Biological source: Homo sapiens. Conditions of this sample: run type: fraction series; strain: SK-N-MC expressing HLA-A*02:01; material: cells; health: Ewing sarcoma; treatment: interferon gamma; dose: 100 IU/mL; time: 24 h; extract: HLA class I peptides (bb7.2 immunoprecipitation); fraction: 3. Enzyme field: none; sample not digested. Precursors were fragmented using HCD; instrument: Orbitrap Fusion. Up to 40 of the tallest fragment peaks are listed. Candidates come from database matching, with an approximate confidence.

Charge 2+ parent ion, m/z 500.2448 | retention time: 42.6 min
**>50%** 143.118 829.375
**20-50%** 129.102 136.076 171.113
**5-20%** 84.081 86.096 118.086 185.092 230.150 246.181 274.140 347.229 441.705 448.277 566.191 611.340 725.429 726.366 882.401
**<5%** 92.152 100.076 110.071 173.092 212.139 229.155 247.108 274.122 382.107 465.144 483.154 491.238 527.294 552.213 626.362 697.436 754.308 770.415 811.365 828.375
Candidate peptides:
* AVCDYTTKV (very strong, 99%)
PTMs: none | Theoretical neutral mass: 998.4743 Da | Precursor error: +0.8 ppm | Share of listed intensity explained: 78% | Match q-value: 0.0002 | Source protein: Zinc finger homeobox protein 4 (ZFHX4, Q86UP3) | Residues: 1024-1032 | Taxon: Homo sapiens
Matched peaks:
829.375  y7
143.118  a2
171.113  b2
136.076  imm Y
246.181  y2
230.150  int. TK
84.081  imm K-NH3
441.705  b8^2
611.340  y5
118.086  y1
726.366  y6
448.277  y4
882.401  b8
347.229  y3
491.238  parent-H2O^2
811.365  y7-H2O
274.122  b3
483.154  int. CDYT
382.107  int. CDY
212.139  int. TK-H2O
552.213  b5
229.155  y2-NH3
100.076  y1-H2O
754.308  b7